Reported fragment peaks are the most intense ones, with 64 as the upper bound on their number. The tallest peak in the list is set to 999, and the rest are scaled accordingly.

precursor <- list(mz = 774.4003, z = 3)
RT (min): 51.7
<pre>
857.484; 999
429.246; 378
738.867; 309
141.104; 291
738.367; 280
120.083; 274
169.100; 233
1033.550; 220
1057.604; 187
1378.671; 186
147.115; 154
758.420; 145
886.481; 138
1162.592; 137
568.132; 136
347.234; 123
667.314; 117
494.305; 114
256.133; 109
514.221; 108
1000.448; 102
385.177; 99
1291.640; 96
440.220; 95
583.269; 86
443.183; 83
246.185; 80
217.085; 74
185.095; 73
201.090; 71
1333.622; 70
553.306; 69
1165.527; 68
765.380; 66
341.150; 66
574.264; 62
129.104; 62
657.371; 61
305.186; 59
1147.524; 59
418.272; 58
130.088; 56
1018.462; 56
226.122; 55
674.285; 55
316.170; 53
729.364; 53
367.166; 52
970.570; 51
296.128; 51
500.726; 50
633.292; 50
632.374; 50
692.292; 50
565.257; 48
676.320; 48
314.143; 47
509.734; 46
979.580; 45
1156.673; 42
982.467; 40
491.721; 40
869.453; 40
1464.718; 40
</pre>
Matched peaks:
  120.083 immonium F
  129.104 y1-H2O
  130.088 y1-NH3
  147.115 y1
  201.090 b2
  226.122 int PQ
  305.186 y3
  341.150 int PQD
  418.272 y4
  429.246 y8++
  440.220 int PQDV
  500.726 b10-H2O++
  509.734 b10++
  553.306 int PQDVI
  574.264 b11-H2O++
  583.269 b11++
  632.374 y6
  667.314 b13-H2O++
  674.285 b6-H2O
  676.320 b13++
  692.292 b6
  758.420 y15-NH3++
  857.484 y8
  970.570 y9
  1000.448 b10-H2O
  1018.462 b10
  1057.604 y10
  1147.524 b11-H2O
  1156.673 y11
  1165.527 b11
  1333.622 b13-H2O
  1464.718 b14
Best match: EAMM(ox)GRPGATFVSIPQDVISAK
Estimated confidence: 65%
Lower-ranked matches: EAM(ox)MGRPGATFVSIPQDVISAK - 20%
The peaks do not settle the modification site.
Likely co-fragmented peptide: APSEEFQTYFTVK/2 at m/z 773.89, with b2 169.100, y2 246.185, b3 256.133, y3 347.234, b4 385.177, y4 494.305, b5 514.221, y5 657.371, y7 886.481, y8 1033.550, y9 1162.592, y10 1291.640, y11 1378.671

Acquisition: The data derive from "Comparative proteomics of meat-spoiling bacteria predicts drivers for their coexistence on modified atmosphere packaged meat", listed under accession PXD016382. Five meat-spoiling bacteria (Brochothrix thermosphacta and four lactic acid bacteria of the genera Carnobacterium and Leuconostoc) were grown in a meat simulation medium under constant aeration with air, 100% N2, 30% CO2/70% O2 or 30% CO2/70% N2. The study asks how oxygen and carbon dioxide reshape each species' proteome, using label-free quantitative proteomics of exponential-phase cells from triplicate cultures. Experimental condition: material: bacterial cells; medium: meat simulation medium; time: exponential growth phase. Digest: trypsin. Spectra were recorded on Q Exactive HF-X using HCD fragmentation.